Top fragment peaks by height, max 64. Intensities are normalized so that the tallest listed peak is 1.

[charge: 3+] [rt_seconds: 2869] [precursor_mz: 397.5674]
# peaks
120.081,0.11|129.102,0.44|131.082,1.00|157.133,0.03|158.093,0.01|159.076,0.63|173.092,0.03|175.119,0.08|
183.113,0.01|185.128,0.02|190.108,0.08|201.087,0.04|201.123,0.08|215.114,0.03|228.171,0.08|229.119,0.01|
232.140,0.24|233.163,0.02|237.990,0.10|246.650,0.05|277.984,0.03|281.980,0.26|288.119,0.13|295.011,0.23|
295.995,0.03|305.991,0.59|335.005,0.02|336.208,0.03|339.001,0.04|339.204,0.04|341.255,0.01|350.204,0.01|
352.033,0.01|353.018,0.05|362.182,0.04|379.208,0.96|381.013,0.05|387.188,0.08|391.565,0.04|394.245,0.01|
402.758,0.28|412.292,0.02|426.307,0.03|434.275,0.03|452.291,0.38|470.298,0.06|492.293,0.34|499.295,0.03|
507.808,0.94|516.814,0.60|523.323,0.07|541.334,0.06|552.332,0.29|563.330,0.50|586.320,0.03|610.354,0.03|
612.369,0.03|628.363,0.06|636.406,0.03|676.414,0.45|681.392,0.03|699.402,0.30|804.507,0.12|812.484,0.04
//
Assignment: SAEVKLAIFGR, probability 99%
PTMs: none
Explained intensity: 79%
Bond coverage: 10 of 10
Protein's organism: Homo sapiens
Measured neutral mass: 1189.680 Da
Residues the ladder does not order: none
Peak annotations: y1 175.119; y2 232.140; y3 379.208; y3^2+ 190.108; y4 492.293; y4^2+ 246.650; y5 563.330; y6 676.414; y7 804.507; y7^2+ 402.758; y8^2+ 452.291; y9^2+ 516.814; y10^2+ 552.332; b2 159.076; b3 288.119; b4 387.188; b6 628.363; b7 699.402; b7^2+ 350.204; b8 812.484; y1-NH3 158.093; y2-NH3 215.114; y3-NH3 362.182; y7-NH3^2+ 394.245; y9-H2O^2+ 507.808; b6-H2O 610.354; b7-H2O 681.392; a2 131.082; precursor-H2O^3+ 391.565; int LA-CO 157.133; int AE-CO 173.092; int LA 185.128; int AE 201.087; int EV-CO 201.123; int VK 228.171; int EV 229.119; int VKL 341.255; int VKLA 412.292; int KLAI 426.307; int EVKL 470.298; F immonium 120.081

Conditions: Source organism: Homo sapiens. Protease for the digest: trypsin. Which fragmentation method? HCD.